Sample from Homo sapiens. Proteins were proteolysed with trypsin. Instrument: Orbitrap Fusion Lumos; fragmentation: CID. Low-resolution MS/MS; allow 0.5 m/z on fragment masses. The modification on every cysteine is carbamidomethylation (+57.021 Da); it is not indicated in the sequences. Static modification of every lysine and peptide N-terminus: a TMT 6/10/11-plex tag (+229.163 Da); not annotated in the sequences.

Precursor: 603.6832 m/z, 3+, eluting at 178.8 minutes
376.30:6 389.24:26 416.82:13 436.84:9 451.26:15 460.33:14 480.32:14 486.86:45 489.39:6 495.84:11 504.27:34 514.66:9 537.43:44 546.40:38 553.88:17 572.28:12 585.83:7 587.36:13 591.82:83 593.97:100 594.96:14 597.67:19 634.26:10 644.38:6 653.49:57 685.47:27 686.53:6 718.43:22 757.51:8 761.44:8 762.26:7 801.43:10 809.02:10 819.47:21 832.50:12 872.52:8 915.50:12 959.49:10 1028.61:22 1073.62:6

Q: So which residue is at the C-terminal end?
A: That is arginine (R).

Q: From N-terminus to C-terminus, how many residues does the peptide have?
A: Residues: 14.

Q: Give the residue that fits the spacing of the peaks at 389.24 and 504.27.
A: The gap comes to 115.03. The residue that fits is aspartate (D), residue mass 115.03.

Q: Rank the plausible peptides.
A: QTLLFSATLTDTLR [confident]

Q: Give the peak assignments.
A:
b(9)-H2O(2+): 593.97
b(10)(2+): 653.49
b(7)-H2O(2+): 486.86
b(8)-H2O(2+): 537.43
b(8)(2+): 546.40
y(4): 504.27
b(4): 685.47
y(3): 389.24
y(6): 718.43
y(7): 819.47
p-H2O(3+): 597.67
y(10)-H2O(2+): 553.88
y(9)-H2O(2+): 480.32
y(5)-H2O: 587.36
b(3): 572.28
b(5): 832.50
b(7)(2+): 495.84
y(9)-H2O: 959.49
b(13)-H2O(2+): 809.02
y(7)-H2O: 801.43
y(8)-H2O(2+): 436.84
y(8)-H2O: 872.52
b(12)(2+): 761.44
b(8)-H2O: 1073.62
y(9)(2+): 489.39
b(4)+i: 686.53
b(10)-H2O(2+): 644.38